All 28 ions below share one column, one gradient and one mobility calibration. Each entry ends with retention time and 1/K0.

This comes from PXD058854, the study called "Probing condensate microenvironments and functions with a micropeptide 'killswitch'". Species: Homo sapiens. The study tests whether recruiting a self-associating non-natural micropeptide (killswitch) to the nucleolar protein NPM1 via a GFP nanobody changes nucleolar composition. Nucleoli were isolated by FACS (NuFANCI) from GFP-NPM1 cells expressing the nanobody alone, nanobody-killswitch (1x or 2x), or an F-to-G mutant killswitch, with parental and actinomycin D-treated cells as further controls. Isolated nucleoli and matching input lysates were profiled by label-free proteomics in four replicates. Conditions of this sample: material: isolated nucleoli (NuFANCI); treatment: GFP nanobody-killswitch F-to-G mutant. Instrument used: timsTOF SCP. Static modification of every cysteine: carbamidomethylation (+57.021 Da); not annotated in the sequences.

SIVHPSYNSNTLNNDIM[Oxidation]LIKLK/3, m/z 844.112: 41.7 min, 1/K0 0.996
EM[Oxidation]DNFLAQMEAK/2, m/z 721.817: 37.5 min, 1/K0 0.979
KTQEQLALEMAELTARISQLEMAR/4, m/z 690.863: 58.3 min, 1/K0 0.917
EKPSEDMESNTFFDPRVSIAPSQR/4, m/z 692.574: 38.3 min, 1/K0 0.936
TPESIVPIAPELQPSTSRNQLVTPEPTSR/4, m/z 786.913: 43.8 min, 1/K0 0.973
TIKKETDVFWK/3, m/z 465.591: 24.4 min, 1/K0 0.784
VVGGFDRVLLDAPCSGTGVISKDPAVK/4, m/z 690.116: 41.8 min, 1/K0 0.970
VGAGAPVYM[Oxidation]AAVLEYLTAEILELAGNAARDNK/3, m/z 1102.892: 64.6 min, 1/K0 1.304
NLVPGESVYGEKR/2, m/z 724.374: 23.0 min, 1/K0 1.012
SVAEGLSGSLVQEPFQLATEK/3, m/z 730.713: 49.2 min, 1/K0 0.962
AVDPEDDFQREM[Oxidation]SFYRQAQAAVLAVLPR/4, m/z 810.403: 59.8 min, 1/K0 0.962
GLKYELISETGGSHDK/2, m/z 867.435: 24.8 min, 1/K0 1.104
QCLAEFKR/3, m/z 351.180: 17.3 min, 1/K0 0.680
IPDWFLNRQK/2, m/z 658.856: 36.9 min, 1/K0 0.962
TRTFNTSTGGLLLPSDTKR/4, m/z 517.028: 30.3 min, 1/K0 0.832
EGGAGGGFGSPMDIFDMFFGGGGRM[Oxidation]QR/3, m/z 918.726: 63.3 min, 1/K0 1.088
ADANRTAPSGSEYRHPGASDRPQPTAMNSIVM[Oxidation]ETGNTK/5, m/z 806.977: 25.9 min, 1/K0 0.988
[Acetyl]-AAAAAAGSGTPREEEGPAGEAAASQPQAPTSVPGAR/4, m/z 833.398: 28.9 min, 1/K0 1.057
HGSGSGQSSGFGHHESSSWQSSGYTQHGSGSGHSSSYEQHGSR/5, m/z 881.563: 13.5 min, 1/K0 1.043
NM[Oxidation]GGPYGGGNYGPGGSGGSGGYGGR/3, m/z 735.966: 19.2 min, 1/K0 0.929
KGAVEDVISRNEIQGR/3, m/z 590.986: 23.4 min, 1/K0 0.822
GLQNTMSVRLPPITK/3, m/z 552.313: 38.6 min, 1/K0 0.812
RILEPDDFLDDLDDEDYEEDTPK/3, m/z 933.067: 49.7 min, 1/K0 1.037
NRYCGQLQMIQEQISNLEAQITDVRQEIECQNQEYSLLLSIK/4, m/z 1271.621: 63.4 min, 1/K0 1.069
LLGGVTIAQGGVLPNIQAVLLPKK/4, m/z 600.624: 58.9 min, 1/K0 0.902
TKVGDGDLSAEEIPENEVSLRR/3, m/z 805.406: 30.8 min, 1/K0 0.993
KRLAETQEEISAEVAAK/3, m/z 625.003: 21.9 min, 1/K0 0.849
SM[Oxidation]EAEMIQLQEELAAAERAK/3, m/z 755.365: 44.4 min, 1/K0 0.974